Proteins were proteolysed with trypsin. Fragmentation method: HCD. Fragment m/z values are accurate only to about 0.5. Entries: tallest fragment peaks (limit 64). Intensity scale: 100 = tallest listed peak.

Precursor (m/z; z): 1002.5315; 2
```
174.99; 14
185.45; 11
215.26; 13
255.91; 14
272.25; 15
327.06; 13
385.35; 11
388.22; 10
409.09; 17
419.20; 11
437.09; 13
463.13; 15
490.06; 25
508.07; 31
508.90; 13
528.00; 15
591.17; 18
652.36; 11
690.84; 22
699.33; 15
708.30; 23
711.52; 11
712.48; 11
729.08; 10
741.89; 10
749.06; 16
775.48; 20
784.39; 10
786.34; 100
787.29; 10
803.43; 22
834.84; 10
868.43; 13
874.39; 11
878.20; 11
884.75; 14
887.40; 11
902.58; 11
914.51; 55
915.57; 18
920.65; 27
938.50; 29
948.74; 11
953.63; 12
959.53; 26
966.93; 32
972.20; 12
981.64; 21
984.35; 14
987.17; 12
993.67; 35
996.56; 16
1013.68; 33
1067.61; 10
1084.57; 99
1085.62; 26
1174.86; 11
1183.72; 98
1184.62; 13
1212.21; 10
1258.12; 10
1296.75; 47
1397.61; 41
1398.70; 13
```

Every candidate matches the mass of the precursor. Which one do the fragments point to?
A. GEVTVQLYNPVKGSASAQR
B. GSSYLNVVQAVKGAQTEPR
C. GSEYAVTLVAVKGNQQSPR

Candidate C. Per candidate, the matched b and y ions number 2 for A, 9 for B and 17 for C.

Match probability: 99%
Labelled peaks: 174.99 is y1 | 272.25 is y2 | 409.09 is a4 | 419.20 is b4-H2O | 437.09 is b4 | 490.06 is b5-H2O | 508.07 is b5 | 508.90 is b5 13C | 699.33 is y13 2+ | 708.30 is b7 | 749.06 is y14 2+ | 784.39 is y15 2+ | 786.34 is y7 | 787.29 is y7 13C | 803.43 is b8-H2O | 902.58 is b9-H2O | 914.51 is y8 | 915.57 is y8 13C | 920.65 is b9 | 993.67 is parent-H2O 2+ | 996.56 is y9-NH3 | 1013.68 is y9 | 1067.61 is y10-NH3 | 1084.57 is y10 | 1085.62 is y10 13C | 1183.72 is y11 | 1184.62 is y11 13C | 1296.75 is y12 | 1397.61 is y13 | 1398.70 is y13 13C